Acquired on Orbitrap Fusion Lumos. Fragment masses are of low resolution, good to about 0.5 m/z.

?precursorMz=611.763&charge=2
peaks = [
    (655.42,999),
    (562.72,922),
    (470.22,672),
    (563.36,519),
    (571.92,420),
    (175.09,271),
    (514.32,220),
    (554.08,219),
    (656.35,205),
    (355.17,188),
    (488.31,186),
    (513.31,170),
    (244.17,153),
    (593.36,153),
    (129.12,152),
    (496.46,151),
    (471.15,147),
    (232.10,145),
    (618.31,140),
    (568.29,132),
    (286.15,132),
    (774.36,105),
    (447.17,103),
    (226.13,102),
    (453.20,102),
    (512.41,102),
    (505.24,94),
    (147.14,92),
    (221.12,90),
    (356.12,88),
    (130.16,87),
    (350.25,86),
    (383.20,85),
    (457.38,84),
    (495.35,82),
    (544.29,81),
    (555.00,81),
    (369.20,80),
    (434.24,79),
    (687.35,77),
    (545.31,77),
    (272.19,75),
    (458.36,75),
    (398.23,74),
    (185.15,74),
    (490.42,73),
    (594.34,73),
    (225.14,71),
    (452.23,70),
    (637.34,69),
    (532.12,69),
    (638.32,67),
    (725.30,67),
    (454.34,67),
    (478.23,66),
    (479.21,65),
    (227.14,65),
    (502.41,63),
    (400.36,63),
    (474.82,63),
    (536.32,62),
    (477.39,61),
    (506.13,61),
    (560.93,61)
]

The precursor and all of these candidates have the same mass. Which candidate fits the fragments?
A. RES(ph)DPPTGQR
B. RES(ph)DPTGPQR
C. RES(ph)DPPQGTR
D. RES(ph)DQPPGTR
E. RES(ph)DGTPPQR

B
For the b and y ions, the match counts are 5 for A, 8 for B, 5 for C, 5 for D and 6 for E.

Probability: 99%
Annotation:
| m/z | ion |
|---|---|
| 129.12 | a1 |
| 175.09 | y1 |
| 286.15 | b2 |
| 355.17 | b3-H3PO4 |
| 383.20 | y3-NH3 |
| 400.36 | y3 |
| 453.20 | b3 |
| 457.38 | y4 |
| 470.22 | b4-H3PO4 |
| 471.15 | b4-H3PO4 13C |
| 562.72 | parent-H3PO4++ |
| 568.29 | b4 |
| 655.42 | y6 |
| 656.35 | y6 13C |
| 725.30 | b7-H3PO4 |